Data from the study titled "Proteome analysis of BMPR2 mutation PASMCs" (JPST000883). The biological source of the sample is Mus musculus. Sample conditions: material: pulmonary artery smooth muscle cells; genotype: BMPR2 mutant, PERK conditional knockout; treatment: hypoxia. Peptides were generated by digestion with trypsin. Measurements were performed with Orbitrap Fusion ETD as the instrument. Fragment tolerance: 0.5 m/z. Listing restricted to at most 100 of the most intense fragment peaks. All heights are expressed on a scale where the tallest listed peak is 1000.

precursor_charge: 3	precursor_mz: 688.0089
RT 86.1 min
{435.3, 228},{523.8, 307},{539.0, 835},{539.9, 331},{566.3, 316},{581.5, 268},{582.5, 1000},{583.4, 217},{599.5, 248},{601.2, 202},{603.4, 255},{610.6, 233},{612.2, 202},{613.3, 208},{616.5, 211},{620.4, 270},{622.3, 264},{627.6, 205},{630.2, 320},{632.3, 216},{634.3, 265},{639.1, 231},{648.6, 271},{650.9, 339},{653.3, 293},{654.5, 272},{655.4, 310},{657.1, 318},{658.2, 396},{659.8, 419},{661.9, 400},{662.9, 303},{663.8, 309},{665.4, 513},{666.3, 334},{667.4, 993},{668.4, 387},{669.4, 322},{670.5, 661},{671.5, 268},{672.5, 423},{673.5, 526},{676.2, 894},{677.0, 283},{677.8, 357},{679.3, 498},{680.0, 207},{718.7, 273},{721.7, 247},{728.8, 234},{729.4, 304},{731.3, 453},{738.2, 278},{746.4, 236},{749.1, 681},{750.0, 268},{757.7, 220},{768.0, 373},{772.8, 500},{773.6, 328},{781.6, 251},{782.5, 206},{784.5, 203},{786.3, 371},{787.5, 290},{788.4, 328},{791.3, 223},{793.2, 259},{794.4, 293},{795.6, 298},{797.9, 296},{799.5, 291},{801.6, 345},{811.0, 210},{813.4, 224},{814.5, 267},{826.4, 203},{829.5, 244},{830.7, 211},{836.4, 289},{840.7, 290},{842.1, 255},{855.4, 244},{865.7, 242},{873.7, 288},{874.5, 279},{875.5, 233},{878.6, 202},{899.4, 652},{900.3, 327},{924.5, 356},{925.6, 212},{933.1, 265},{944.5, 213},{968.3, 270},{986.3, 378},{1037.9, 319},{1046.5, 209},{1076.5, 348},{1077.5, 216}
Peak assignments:
y3: 435.3
y4: 566.3
y5: 665.4
y8: 1076.5
y9++: 582.5
y11++: 667.4
y13++: 781.6
y15++: 874.5
b6: 630.2
b8: 786.3
b9: 899.4
b10: 986.3
b14++: 749.1
b15++: 814.5
b17++: 944.5
b6-H2O: 612.2
b9 M+1: 900.3
y8 M+1: 1077.5
Candidates, best first:
1. EGQDAEVGLSPWQVMLFR 99%
Modified residues: none
Chemical formula: C92H140N24O28S
Calculated mass: 2060.9990 Da
Matched intensity: 23%
Bonds covered: 11 of 17
Source protein: Prothrombin (F2, P00735)
Residues: 369-386
Neutral mass: 2061.005 Da
Peptide ends: one end was not made by the enzyme
Residues the ladder does not order: E1-Q3, D4-A5, P11-Q13, L16-F17